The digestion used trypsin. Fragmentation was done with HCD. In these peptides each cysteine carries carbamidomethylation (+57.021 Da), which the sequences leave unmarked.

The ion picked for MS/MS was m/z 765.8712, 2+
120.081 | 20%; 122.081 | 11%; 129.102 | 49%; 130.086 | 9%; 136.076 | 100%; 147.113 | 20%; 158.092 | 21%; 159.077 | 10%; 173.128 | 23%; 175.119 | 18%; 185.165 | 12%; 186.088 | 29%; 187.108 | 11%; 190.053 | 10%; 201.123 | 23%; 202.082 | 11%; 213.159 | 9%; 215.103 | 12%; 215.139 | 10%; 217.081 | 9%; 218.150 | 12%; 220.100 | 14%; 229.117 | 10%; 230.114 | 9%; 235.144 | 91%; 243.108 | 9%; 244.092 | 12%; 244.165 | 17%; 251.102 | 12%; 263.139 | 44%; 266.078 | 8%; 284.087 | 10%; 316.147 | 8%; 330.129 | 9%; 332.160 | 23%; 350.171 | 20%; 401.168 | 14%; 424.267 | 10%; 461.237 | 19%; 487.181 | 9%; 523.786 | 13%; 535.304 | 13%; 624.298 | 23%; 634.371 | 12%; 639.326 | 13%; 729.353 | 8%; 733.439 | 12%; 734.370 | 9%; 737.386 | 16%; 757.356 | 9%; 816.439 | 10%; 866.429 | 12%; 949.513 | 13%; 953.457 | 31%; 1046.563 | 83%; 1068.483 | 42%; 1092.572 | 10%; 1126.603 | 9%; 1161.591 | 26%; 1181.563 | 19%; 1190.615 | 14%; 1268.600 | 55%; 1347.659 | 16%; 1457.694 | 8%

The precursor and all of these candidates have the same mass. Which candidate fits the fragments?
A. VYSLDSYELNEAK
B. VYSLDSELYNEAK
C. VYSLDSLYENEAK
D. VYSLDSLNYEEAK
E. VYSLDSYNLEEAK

VYSLDSELYNEAK, option B. Series b and y, matched ions: 10 for A, 12 for B, 10 for C, 9 for D and 9 for E.

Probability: 99%
Fragment matches: 136.076 [Imm-Y], 235.144 [a2], 1268.600 [y11], 129.102 [y1-H2O], 263.139 [b2], 1068.483 [y9], 953.457 [y8], 624.298 [y5], 201.123 [y2-NH3], 332.160 [b3-H2O], 147.113 [y1], 350.171 [b3], 1181.563 [y10], 461.237 [y4], 737.386 [y6], 218.150 [y2], 866.429 [y7], 251.102 [internal YS], 244.092 [internal NE], 229.117 [internal LD], 217.081 [internal SE], 130.086 [y1-NH3], 757.356 [precursor-NH3++]
Probably mixed in: NAGEDPSEVVFNVR (2+, m/z 766.87): 175.119 [y1], 186.088 [b2], 243.108 [b3], 487.181 [b5], 634.371 [y5], 733.439 [y6], 949.513 [y8], 1046.563 [y9], 1161.591 [y10], 1347.659 [y12]